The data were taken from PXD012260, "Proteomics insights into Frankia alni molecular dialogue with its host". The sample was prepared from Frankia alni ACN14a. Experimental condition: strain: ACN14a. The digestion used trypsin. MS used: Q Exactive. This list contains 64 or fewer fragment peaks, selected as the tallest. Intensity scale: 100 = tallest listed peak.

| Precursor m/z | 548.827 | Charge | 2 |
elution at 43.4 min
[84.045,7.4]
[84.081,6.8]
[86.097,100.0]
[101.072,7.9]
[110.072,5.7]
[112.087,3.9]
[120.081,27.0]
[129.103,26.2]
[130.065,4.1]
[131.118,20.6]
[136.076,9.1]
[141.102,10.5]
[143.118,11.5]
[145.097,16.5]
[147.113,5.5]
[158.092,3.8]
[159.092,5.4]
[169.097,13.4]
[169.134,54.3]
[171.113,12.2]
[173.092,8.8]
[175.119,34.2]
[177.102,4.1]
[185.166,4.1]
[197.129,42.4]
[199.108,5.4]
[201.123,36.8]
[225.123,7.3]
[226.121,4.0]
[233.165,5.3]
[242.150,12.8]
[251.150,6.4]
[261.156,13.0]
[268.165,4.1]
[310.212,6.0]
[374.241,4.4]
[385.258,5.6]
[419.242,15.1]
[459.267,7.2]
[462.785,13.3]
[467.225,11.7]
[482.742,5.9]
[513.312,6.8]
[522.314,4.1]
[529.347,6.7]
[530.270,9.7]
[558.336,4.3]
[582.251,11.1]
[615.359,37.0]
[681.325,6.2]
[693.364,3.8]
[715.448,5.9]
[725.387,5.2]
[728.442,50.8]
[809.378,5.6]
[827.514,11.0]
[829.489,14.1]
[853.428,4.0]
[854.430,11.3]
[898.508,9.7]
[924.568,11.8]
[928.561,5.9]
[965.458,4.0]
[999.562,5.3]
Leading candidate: TAPVLGVNLGR
Certainty: near certain
Runners-up: none close
Calculated mass: 1095.6400 Da
Explained intensity: 39%
Backbone bonds with an ion: 7 of 10
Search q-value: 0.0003
Protein: NAD kinase (nadK, Q0RK76)
Species: Frankia alni
Order taken from the database: T1-A2, N8-G10
What each peak is: {"immonium L/I": 86.097, "y7+": 728.442, "y6+": 615.359, "y1+": 175.119, "a2+": 145.097, "y9++": 462.785, "a3+": 242.150, "y9+": 924.568, "y8+": 827.514, "b2+": 173.092, "y4+": 459.267, "int PVL": 310.212, "y5+": 558.336, "int APV": 268.165, "immonium R-NH3": 112.087, "y1-NH3+": 158.092}